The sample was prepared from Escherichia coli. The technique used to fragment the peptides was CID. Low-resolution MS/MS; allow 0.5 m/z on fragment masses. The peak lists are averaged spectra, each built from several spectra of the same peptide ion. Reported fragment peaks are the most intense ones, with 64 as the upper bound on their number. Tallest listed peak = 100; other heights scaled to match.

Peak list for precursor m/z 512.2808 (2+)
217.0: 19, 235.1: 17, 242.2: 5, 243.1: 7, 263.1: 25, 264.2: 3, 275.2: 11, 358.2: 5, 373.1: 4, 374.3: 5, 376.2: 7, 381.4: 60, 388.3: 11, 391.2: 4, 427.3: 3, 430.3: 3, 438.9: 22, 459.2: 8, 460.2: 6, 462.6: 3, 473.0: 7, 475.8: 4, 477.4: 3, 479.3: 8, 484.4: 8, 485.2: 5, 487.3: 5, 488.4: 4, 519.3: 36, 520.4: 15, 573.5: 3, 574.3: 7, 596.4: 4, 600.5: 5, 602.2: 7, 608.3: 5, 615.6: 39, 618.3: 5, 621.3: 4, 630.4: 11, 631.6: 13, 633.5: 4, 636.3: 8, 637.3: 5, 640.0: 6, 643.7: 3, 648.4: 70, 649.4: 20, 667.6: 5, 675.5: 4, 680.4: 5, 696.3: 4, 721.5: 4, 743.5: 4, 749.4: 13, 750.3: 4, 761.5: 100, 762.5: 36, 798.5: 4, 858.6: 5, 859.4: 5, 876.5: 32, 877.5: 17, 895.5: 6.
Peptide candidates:
  FDLEMLKK (99%)
Modifications: none
Molecular formula: C47H78N10O13S
Calculated monoisotopic mass: 1022.5471 Da
Bonds covered: 7 of 7
Protein match: Protein HdeD (hdeD, P0AET5)
Protein's organism: Escherichia coli
Order not shown by the fragments: none
Matched peaks: a2 = 235.1 | b2 = 263.1 | y2 = 275.2 | b3-H2O = 358.2 | b3 = 376.2 | y6^2+ = 381.4 | y3 = 388.3 | y7^2+ = 438.9 | b4-H2O = 487.3 | y4 = 519.3 | y4 iso1 = 520.4 | a5 = 608.3 | b5-H2O = 618.3 | y5-H2O = 630.4 | b5 = 636.3 | y5 = 648.4 | y5 iso1 = 649.4 | y6-H2O = 743.5 | b6 = 749.4 | b6 iso1 = 750.3 | y6 = 761.5 | y6 iso1 = 762.5 | y7 = 876.5 | b7 = 877.5